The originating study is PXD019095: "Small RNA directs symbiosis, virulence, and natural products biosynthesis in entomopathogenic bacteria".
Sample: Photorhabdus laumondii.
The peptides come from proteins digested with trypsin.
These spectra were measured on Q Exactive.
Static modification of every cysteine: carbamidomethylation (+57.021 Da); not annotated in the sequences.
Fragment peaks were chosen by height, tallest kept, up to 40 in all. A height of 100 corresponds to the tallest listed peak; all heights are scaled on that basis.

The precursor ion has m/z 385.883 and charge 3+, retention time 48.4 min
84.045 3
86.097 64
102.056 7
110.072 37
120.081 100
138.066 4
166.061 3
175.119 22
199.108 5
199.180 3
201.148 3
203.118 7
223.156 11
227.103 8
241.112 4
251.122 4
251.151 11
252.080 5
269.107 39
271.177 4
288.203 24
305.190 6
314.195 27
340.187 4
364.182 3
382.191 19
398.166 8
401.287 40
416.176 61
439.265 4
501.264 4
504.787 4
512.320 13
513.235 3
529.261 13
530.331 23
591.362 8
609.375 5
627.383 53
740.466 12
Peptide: FMHIPELIR (confidence 99%)
Backbone bonds with an ion: 8 of 8
Organism: Photorhabdus laumondii
Measured neutral mass: 1154.627 Da
Order not fixed by the main ion series: none
Annotation: 175.119 (y1), 288.203 (y2), 401.287 (y3), 201.148 (y3(2+)), 530.331 (y4), 627.383 (y5), 314.195 (y5(2+)), 740.466 (y6), 439.265 (y7(2+)), 504.787 (y8(2+)), 416.176 (b3), 529.261 (b4), 271.177 (y2-NH3), 512.320 (y4-H2O), 609.375 (y5-H2O), 305.190 (y5-H2O(2+)), 398.166 (b3-H2O), 251.122 (a2), 501.264 (a4), 199.108 (internal PE-CO), 223.156 (internal HI-CO), 227.103 (internal PE), 241.112 (internal MH-CO), 251.151 (internal HI), 269.107 (internal MH), 340.187 (internal IPE), 382.191 (internal MHI), 84.045 (E-H2O immonium), 86.097 (L/I immonium), 102.056 (E immonium), 110.072 (H immonium), 120.081 (F immonium)